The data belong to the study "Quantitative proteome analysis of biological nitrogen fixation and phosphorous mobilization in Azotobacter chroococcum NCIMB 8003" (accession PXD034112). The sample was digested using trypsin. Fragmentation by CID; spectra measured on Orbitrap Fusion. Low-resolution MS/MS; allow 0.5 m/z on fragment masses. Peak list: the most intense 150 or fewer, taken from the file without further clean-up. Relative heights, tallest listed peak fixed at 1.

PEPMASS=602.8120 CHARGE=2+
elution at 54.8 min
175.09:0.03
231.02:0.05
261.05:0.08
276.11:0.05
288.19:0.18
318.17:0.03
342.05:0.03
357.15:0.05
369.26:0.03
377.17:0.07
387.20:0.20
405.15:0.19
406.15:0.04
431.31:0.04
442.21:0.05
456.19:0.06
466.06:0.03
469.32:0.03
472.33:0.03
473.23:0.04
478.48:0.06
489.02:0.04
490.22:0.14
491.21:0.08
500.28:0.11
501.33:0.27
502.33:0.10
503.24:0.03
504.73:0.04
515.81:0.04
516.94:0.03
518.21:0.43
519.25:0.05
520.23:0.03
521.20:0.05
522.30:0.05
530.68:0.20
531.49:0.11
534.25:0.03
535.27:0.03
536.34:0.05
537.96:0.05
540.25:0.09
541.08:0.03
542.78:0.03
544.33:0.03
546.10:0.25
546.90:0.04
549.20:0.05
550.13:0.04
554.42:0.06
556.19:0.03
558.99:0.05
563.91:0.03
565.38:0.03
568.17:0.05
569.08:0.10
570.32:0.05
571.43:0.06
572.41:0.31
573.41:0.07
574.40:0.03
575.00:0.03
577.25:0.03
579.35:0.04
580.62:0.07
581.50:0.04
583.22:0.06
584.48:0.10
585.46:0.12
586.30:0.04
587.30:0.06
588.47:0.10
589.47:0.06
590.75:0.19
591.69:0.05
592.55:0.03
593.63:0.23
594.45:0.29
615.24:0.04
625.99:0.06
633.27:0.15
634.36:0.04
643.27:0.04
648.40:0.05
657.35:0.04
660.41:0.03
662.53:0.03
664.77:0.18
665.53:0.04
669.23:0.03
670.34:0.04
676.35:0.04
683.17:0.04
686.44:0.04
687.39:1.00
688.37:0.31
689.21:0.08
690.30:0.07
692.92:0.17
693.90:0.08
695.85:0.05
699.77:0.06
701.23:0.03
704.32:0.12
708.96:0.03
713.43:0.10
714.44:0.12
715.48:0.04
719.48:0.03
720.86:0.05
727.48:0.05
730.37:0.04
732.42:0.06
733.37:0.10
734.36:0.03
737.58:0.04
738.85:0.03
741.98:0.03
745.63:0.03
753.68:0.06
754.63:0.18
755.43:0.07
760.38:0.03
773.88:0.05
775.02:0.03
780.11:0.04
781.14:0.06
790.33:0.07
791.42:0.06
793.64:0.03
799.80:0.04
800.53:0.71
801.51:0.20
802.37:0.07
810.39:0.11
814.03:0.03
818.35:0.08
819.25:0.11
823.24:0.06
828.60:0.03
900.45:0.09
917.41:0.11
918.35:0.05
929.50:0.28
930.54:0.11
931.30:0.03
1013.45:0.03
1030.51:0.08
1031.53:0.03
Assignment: SGMELDANVLR
Confidence: very strong
Mods: none; Chemical formula: C49H85N15O18S; Calculated mass: 1203.5918 Da; Intensity explained: 44%; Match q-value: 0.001; Neutral mass: 1203.609 Da
Ions assigned:
y6 687.39
y7 800.53
b5 518.21
y5 572.41
y6 M+1 688.37
y8 929.50
y4 501.33
y7 M+1 801.51
y3 or b4-H2O 387.20
b4 405.15
y2 288.19
b6 633.27
a5 490.22
b7 704.32
b5-H2O 500.28
b9 917.41
y8 M+1 930.54
y4 M+1 502.33
b9-NH3 900.45
b8 818.35
b10 1030.51
y5 M+1 573.41
a4 377.17
b9 M+1 918.35
b5 M+1 519.25
b3 276.11
b6-H2O 615.24
b4 M+1 406.15
b6 M+1 634.36
y1 175.09
b10-NH3 1013.45
b10 M+1 1031.53
y3-H2O 369.26